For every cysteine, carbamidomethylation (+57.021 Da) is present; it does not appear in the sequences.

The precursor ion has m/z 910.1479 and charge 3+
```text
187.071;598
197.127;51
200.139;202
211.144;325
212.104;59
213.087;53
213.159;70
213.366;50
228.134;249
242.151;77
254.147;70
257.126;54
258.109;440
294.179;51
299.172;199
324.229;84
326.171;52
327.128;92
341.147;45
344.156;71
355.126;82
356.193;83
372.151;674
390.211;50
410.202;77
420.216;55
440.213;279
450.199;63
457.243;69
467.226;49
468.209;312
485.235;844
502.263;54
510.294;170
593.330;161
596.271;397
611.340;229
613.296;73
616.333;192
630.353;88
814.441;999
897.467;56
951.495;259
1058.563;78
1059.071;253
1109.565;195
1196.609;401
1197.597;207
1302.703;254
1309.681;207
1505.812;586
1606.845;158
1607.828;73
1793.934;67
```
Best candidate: DAANLQPLLGETPVISSAHPSPLSASR
Probability: 99%
Mods: none
Chemical formula: C118H194N34O40
Theoretical neutral mass: 2727.4192 Da
Precursor mass error: +1.0 ppm
Share of listed intensity explained: 79%
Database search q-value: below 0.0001
Fragment annotation:
m/z 420.216: y_4
m/z 630.353: y_6 +PL
m/z 814.441: y_8 +PS
m/z 951.495: y_9 +H
m/z 1109.565: y_11 +SA
m/z 1196.609: y_12 +S
m/z 1309.681: y_13 +I
m/z 1505.812: y_15 +PV
m/z 1606.845: y_16 +T
m/z 1058.563: y_21++
m/z 187.071: b_2 +DA
m/z 258.109: b_3 +A
m/z 372.151: b_4 +N
m/z 485.235: b_5 +L
m/z 613.296: b_6 +Q
m/z 355.126: b_4-NH3
m/z 467.226: b_5-H2O
m/z 468.209: b_5-NH3
m/z 596.271: b_6-NH3
m/z 344.156: a_4
m/z 457.243: a_5
m/z 197.127: int. PV
m/z 200.139: int. NL-CO
m/z 211.144: int. PL
m/z 213.159: int. VI
m/z 228.134: int. NL
m/z 242.151: int. LQ
m/z 257.126: int. AAN
m/z 299.172: int. ANL
m/z 324.229: int. PLL
m/z 356.193: int. NLQ
m/z 510.294: int. PLLGE
m/z 611.340: int. PLLGET

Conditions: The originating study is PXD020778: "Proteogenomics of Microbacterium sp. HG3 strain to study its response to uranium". The analysed material came from Microbacterium sp. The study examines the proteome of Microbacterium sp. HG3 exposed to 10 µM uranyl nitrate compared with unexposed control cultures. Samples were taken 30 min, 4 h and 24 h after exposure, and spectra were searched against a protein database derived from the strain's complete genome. Conditions of this sample: strain: HG3. The proteins were cleaved with trypsin. Instrument used: Q Exactive HF.